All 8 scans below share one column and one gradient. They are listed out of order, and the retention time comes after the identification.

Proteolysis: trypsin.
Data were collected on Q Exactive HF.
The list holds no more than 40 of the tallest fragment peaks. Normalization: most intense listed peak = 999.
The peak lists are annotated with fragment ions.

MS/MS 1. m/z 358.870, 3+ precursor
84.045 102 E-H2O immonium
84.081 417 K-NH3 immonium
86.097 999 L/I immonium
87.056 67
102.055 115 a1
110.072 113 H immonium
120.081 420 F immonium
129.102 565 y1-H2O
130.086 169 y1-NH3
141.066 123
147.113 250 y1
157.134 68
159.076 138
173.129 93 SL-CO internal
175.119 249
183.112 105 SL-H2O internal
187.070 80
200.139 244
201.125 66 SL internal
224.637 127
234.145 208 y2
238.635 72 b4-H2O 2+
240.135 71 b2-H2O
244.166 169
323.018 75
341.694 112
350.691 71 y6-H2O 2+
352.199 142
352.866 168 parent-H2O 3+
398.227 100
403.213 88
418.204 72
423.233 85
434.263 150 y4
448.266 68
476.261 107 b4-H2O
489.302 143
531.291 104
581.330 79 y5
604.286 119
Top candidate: EKVHFSLSK
Probability correct: 0.99
Other candidates: n/a
tR = 18.1 min

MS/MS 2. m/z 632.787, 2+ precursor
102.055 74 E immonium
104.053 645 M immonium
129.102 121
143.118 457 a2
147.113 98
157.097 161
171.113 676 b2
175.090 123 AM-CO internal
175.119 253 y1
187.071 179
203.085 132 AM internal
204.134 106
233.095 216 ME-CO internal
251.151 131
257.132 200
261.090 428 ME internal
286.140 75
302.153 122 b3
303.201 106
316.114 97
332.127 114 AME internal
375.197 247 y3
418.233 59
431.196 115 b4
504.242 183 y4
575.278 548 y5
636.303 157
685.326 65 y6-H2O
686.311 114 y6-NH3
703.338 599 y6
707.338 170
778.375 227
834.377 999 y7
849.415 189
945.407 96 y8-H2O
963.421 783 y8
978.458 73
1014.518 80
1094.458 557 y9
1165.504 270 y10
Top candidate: VAMEMQAEAER
Probability correct: 0.99
Other candidates: n/a
tR = 27.2 min

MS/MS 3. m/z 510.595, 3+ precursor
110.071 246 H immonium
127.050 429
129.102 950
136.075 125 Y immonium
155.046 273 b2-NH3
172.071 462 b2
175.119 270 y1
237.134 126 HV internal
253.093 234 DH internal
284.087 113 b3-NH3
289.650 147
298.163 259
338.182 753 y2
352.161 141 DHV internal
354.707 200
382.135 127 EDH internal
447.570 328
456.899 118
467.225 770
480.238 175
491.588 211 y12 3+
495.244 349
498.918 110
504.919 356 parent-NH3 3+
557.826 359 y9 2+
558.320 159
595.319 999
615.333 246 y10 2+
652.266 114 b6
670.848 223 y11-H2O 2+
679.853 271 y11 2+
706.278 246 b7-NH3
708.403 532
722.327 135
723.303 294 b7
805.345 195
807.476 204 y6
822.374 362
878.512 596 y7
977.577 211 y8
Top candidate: GNEDHVAIIKDYR
Probability correct: 0.99
Other candidates: n/a
tR = 21.1 min

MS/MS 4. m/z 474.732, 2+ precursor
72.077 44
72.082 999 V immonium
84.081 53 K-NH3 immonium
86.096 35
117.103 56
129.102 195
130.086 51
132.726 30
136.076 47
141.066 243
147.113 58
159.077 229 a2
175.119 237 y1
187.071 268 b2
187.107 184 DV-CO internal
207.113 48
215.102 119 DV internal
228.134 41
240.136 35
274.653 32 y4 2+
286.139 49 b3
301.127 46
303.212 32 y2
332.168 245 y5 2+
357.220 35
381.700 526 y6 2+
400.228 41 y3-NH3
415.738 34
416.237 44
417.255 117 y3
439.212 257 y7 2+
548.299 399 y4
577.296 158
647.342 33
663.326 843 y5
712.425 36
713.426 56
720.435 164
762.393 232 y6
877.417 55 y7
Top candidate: ADVDMNKR
Probability correct: 0.99
Other candidates: n/a
tR = 7.7 min

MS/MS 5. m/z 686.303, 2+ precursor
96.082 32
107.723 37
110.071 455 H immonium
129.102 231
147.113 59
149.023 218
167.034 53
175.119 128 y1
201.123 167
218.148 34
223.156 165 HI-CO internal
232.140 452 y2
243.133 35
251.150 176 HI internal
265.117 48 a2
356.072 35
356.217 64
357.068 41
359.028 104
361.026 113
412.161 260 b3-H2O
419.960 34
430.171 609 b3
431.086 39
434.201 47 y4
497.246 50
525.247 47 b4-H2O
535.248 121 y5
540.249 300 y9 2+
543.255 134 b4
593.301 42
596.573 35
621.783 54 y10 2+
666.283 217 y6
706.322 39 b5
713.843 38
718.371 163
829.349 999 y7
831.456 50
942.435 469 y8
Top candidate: EYHIYMTSDGR
Probability correct: 0.99
Other candidates: n/a
tR = 29.3 min

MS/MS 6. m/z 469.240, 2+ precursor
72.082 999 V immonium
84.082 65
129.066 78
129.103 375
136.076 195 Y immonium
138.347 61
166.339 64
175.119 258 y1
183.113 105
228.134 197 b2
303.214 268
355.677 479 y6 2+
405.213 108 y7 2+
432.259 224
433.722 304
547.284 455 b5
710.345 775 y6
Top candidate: QVYGVSER
Probability correct: 0.95
Other candidates: n/a
tR = 7.7 min

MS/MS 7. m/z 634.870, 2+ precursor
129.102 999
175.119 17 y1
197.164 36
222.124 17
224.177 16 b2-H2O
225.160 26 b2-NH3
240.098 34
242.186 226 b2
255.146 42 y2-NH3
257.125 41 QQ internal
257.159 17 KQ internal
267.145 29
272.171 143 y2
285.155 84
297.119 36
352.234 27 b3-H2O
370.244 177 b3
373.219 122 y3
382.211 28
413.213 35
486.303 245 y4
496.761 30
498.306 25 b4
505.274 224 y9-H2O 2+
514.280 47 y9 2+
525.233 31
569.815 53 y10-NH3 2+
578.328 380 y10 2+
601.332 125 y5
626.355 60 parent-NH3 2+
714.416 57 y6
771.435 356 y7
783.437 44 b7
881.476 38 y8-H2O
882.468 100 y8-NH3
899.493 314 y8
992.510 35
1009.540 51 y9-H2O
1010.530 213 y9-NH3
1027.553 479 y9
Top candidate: IKQQGLDITPR
Probability correct: 0.99
Other candidates: n/a
tR = 24.9 min

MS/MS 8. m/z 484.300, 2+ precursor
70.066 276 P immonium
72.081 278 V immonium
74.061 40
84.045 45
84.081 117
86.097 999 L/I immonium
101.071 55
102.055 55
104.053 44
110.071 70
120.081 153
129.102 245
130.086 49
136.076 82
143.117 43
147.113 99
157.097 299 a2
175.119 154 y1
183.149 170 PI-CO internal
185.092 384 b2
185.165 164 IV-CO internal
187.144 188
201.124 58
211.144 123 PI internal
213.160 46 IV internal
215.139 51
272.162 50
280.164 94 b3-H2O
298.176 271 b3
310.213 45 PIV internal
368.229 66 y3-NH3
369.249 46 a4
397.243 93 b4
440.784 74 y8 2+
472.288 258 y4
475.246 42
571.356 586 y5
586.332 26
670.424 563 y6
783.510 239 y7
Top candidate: SPIVVSPLR
Probability correct: 0.99
Other candidates: n/a
tR = 39.3 min